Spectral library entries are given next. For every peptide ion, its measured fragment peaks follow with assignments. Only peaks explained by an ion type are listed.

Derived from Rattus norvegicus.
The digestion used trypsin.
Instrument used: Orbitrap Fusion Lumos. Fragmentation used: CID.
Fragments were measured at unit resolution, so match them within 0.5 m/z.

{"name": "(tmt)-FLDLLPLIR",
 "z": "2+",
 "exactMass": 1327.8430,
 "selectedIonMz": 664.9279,
 "peakList": [[377.25,16,"b1"],[481.34,13,"y4-NH3"],[490.35,8,"b2"],[498.48,18,"y4"],[605.35,100,"b3"],[611.46,7,"y5"],[655.97,26,"prec-H2O 2+"],[718.42,21,"b4"],[724.52,98,"y6"],[725.55,5,"y6 isotope"],[831.55,55,"b5"],[832.64,8,"b5 isotope"],[839.53,13,"y7"],[952.65,23,"y8"],[1041.66,12,"b7"],[1154.79,13,"b8"]]}
Confidence: firm, 99%

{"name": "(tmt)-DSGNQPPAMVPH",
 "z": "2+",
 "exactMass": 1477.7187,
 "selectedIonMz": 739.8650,
 "peakList": [[235.13,13,"y2-H2O"],[253.18,13,"y2"],[352.17,2,"y3"],[483.18,2,"y4"],[603.30,2,"b4"],[713.46,2,"b5-H2O"],[730.76,9,"prec-H2O 2+"],[731.37,22,"b5"],[748.34,4,"y7"],[828.30,2,"b6"],[996.44,6,"b8"],[1127.53,16,"b9"],[1134.59,2,"y11"],[1198.63,2,"a10"],[1209.56,2,"b10-NH3"],[1226.61,100,"b10"],[1227.50,8,"b10 isotope"]]}
Confidence: firm, 99%

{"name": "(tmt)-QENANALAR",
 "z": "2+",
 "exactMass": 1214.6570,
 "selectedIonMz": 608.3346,
 "peakList": [[330.25,8,"a1"],[358.25,17,"b1"],[487.28,30,"b2"],[544.28,11,"y5"],[598.27,7,"y6-NH3"],[599.61,100,"prec-H2O 2+"],[615.36,5,"y6"],[672.39,10,"b4"],[712.30,5,"y7-NH3"],[729.39,37,"y7"],[786.42,17,"b5"],[857.42,45,"b6"],[858.43,41,"y8"],[970.52,30,"b7"],[1041.56,41,"b8"]]}
Confidence: firm, 99%